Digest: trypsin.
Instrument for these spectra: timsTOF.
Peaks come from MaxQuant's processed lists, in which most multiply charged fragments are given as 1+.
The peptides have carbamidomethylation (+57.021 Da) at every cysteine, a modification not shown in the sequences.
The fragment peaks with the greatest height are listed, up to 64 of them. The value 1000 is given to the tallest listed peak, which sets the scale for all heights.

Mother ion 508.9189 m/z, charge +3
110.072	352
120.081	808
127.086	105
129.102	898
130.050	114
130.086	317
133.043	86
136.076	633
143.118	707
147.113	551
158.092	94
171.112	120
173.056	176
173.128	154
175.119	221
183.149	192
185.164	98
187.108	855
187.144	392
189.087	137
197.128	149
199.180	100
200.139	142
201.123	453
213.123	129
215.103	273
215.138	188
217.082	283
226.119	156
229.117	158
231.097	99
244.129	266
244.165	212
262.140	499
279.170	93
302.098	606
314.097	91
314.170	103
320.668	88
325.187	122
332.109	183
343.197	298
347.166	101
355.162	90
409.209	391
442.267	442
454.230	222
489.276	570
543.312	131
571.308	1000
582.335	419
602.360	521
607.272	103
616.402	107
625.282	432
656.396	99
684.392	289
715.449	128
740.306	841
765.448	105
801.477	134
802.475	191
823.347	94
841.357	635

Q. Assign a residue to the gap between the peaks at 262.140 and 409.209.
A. The match is phenylalanine (F): gap 147.069, residue mass 147.068.

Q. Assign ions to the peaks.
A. y1 +K (147.113), y2 +D (262.140), y3 +F (409.209), y5 +DT (625.282), y6 +D (740.306), y7 +T (841.357), b2 +KD (244.129), b3 +V (343.197), b4 +V (442.267), b5 +E (571.308), b6 +L (684.392), y1-H2O (129.102), y1-NH3 (130.086), y5-H2O (607.272), y7-H2O (823.347), b2-H2O (226.119), b3-H2O (325.187), b4-NH3++ (213.123), a5 (543.312), a6 (656.396), int(TDD-H2O) (314.097), int(DVV) (314.170), int(TDD) (332.109), immonium F (120.081)

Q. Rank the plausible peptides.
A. KDVVELTDDTFDK
Match confidence: high